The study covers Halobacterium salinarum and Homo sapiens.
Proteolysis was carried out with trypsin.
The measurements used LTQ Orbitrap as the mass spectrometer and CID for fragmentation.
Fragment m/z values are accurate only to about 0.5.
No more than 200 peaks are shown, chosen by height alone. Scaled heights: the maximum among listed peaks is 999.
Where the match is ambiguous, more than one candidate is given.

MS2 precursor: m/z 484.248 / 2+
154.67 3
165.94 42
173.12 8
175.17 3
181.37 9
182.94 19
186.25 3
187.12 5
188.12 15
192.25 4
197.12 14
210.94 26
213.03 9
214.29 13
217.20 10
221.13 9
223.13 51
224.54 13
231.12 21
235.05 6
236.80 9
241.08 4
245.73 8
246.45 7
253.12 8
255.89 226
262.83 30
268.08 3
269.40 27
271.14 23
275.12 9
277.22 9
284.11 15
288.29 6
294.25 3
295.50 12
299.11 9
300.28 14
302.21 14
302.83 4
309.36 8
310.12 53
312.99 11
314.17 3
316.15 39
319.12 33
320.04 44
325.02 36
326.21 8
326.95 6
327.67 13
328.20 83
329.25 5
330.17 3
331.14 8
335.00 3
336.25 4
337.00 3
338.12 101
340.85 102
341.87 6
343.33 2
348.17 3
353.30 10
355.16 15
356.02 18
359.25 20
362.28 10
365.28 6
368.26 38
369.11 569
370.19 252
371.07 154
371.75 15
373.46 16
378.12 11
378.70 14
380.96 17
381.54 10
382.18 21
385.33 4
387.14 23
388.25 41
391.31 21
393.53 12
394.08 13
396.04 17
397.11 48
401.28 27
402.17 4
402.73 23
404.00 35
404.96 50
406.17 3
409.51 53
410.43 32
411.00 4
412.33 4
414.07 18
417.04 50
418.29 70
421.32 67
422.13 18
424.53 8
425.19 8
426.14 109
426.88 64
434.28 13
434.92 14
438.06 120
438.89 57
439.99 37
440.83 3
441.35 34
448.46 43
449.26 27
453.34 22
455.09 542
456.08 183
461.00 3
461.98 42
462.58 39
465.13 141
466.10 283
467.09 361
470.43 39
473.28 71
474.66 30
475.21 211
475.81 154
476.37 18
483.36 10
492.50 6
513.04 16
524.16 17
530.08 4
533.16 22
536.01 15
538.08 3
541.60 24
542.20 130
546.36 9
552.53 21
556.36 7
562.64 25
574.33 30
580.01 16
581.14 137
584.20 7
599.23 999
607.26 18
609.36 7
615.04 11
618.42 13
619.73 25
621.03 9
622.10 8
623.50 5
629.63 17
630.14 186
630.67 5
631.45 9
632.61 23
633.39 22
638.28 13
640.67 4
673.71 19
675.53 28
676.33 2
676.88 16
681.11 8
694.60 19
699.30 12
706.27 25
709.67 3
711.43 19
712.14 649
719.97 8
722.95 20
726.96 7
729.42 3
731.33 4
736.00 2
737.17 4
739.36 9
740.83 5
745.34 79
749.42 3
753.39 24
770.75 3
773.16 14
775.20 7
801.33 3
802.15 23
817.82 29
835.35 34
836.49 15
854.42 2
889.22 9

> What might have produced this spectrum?
AALIGGFDGF
How sure: firm, 99%

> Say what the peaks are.
y6 599.23, y7 712.14, b4 369.11, y4-18 467.09, b3 255.89, p-18(2+) 475.21, b7 630.14, b6-18 465.13, y6-18 581.14, y5 542.20, b5 426.14, y3 338.12, b8 745.34, y2 223.13, y3-18 320.04, y1 165.94, b9 802.15

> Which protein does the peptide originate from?
Nicotinate phosphoribosyltransferase (pncB, A0A510NAI0, Halobacterium salinarum), residues 147 to 156; it is shared, with other genes numbering 1.